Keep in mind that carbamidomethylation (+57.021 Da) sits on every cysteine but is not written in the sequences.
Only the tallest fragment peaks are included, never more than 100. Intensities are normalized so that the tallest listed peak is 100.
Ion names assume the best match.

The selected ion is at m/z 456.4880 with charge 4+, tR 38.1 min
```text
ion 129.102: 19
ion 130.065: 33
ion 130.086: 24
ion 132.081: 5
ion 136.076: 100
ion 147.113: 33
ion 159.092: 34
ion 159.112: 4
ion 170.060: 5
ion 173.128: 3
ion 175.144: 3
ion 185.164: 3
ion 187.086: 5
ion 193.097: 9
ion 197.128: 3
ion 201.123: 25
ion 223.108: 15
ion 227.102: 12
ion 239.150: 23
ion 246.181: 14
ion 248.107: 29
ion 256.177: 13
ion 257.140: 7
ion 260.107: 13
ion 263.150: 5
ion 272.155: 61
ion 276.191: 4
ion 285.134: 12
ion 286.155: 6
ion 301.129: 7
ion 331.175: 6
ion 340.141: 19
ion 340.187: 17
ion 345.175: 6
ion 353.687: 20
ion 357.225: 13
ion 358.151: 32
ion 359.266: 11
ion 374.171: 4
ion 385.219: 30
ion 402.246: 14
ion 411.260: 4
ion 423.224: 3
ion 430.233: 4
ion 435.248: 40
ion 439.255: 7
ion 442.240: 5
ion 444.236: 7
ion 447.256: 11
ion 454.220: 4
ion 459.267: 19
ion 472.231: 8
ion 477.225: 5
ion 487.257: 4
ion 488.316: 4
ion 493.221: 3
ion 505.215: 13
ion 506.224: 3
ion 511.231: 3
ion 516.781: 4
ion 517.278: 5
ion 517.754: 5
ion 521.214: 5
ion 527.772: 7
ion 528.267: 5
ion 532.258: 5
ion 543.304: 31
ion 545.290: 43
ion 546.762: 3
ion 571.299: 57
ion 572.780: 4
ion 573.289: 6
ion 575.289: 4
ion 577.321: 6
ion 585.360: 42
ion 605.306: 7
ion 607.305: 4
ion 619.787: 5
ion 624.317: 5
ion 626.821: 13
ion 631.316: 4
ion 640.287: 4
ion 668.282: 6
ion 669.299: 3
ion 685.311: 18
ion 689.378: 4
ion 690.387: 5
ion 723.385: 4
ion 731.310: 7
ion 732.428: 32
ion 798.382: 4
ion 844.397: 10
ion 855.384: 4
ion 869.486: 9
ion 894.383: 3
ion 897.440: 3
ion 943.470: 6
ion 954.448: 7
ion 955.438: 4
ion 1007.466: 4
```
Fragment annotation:
y1+ +K	147.11
y2+ +V	246.18
y3+ +L	359.27
y5+ +PE	585.36
y6+ +F	732.43
y7+ +H	869.49
y7++	435.25
y8++ +Y	516.78
y9++ +G	545.29
y10++ +Y	626.82
y13+++ +REW	575.29
b2+ +VR	256.18
b3+ +E	385.22
b4+ +W	571.30
b4++	286.16
b7+ +YGY	954.45
b9++ +HF	619.79
y1-H2O+	129.10
y1-NH3+	130.09
b2-NH3+	239.15
a3+	357.23
a4+	543.30
internal-PE	227.10
internal-HF-CO	257.14
internal-HF	285.13
internal-YH	301.13
internal-PEL	340.19
internal-GYH	358.15
internal-FPE	374.17
internal-PELV	439.26
internal-REW-H2O	454.22
internal-REW	472.23
internal-FPEL	487.26
internal-HFPE	511.23
internal-YGYH	521.21
imm Y	136.08
imm W	159.09
Best hit: VREWYGYHFPELVK - secure, 99%
Molecular formula: C89H123N21O21
Monoisotopic mass: 1821.9202 Da
Bond coverage: 12 of 13
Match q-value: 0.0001
Taxon: Mus musculus

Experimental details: Species sampled: Mus musculus. Recorded for this sample: strain: B16F10; material: cells; genotype: stable expression of TurboID-MFN2; extract: streptavidin pull-down of biotinylated proteins. Proteins were digested with trypsin. Acquisition details: instrument Q Exactive, fragmentation HCD.